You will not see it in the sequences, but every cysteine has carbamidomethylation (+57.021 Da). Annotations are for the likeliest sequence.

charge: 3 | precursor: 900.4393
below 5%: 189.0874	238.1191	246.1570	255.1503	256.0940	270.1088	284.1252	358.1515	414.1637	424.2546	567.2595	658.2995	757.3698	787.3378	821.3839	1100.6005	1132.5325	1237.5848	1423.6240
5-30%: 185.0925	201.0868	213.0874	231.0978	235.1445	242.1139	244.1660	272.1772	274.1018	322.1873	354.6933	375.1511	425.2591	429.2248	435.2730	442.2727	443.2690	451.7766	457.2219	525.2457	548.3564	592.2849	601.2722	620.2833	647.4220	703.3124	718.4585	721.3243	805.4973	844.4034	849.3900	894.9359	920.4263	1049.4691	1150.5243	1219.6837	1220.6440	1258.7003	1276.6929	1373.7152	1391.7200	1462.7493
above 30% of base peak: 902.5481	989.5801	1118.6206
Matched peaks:
322.19 y2
435.27 y3
548.36 y4
647.42 y5
718.46 y6
805.50 y7
902.55 y8
451.78 y8^2
989.58 y9
1118.62 y10
1219.68 y11
1276.69 y12
1391.72 y13
1462.75 y14
457.22 b4
620.28 b5
721.32 b6
849.39 b8
920.43 b9
1049.47 b10
525.25 b10^2
1150.52 b11
1423.62 b14
443.27 y8-NH3^2
1100.60 y10-H2O
1373.72 y13-H2O
703.31 b6-H2O
235.14 a2
429.22 a4
592.28 a5
185.09 internal SP
189.09 internal TS
201.09 internal AE
213.09 internal ET-H2O
231.10 internal ET
256.09 internal SAD-H2O
274.10 internal SAD
358.15 internal GHY
375.15 internal TSAD
Putative peptide: YVGHYTGAAETSADGTESPSAVLLFR
Chance of being right: 99%
Modified residues: none
Monoisotopic mass: 2698.2875 Da
Mass error: +3.2 ppm
Cleavages seen: 20 of 25
Observed mass: 2698.296 Da

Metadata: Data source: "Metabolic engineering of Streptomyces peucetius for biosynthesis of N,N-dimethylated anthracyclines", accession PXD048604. Biological source: Streptomyces peucetius subsp. caesius. Proteins were proteolysed with trypsin. Instrument: Q Exactive HF (fragmentation by HCD).